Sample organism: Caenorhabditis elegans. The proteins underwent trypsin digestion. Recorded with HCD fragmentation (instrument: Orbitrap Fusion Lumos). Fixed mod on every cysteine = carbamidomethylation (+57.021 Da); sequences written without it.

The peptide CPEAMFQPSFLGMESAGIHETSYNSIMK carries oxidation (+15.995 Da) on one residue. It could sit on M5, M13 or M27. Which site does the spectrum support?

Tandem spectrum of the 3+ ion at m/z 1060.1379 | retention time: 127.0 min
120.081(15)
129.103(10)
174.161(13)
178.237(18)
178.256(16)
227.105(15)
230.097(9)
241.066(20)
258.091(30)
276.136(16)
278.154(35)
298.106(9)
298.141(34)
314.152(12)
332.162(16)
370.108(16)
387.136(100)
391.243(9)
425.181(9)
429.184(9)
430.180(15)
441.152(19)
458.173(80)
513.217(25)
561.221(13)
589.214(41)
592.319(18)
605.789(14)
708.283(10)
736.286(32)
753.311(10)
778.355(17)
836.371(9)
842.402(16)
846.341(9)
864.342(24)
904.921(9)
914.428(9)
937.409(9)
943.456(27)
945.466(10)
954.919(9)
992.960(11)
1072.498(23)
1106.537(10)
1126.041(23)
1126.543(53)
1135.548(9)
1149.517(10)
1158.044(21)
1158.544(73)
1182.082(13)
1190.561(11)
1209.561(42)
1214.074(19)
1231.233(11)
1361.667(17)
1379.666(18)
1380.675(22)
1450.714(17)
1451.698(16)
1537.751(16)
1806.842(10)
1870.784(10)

The ion evidence from b5 at 589.214, b6 at 736.286 and b7 at 864.342 matches a modified M13 and not a modification on M5. What is seen for y2 at 278.154, y8 at 943.456 and y10 at 1209.561 fits M13 and does not fit M27. The modified site is M13, giving CPEAMFQPSFLGM[+15.9949]ESAGIHETSYNSIMK.

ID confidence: 99%
Peak labels: b3 387.14, b4 458.17, y21-CH4SO^2 13C 1126.54, y10 1209.56, b5 589.21, y2 278.15, internal PEA 298.14, b6 736.29, b2 258.09, y8 943.46, b7 864.34, y21-CH4SO^2 1126.04, y9 1072.50, y12 13C 1380.68, y21^2 1158.04, y5 592.32, y12 1379.67, y13 1450.71, y12-H2O 1361.67, internal PSF 332.16, y7 842.40, y14 1537.75, internal FQ 276.14, a4 430.18, F immonium 120.08, internal PE 227.11, a5 561.22, internal PSF-H2O 314.15, y21-NH3^2 1149.52, y17-CH4SO 1806.84, a6 708.28, y1-H2O 129.10, y3 391.24, b7-H2O 846.34, a2 230.10, internal PEAM 429.18